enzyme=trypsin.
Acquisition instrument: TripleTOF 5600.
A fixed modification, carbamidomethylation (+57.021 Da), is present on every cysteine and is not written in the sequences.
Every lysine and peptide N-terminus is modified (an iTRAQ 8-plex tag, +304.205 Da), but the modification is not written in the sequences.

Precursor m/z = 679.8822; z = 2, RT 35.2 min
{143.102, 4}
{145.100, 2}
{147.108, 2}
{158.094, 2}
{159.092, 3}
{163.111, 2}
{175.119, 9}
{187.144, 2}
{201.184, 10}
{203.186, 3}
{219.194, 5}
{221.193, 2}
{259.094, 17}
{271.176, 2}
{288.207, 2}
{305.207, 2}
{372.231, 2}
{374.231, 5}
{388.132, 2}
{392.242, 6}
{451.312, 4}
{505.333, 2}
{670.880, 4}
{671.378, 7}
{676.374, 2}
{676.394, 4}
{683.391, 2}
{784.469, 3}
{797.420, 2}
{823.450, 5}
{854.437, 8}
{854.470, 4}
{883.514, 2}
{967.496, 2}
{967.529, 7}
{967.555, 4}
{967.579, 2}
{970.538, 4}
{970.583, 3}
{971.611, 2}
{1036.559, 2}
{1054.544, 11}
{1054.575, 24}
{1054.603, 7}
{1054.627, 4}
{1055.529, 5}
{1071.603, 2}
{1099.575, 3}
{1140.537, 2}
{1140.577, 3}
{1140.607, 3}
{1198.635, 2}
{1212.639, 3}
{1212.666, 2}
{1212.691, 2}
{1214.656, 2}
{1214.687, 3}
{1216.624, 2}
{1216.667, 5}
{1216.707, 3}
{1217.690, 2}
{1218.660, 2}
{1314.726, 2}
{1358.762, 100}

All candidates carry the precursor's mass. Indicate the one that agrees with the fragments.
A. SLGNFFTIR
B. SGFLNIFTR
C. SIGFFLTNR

Option: A; peptide: SLGNFFTIR. The b and y ion matches total 11 for A, 4 for B and 6 for C.

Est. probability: 99%
Ion assignments:
- 158.094: y1-NH3
- 175.119: y1
- 271.176: y2-NH3
- 288.207: y2
- 372.231: y3-NH3
- 392.242: b1
- 505.333: b2
- 670.880: precursor-H2O++
- 671.378: precursor-NH3++
- 676.394: b4
- 683.391: y5
- 797.420: y6
- 823.450: b5
- 854.437: y7
- 967.529: y8
- 970.538: b6
- 1054.544: b7-NH3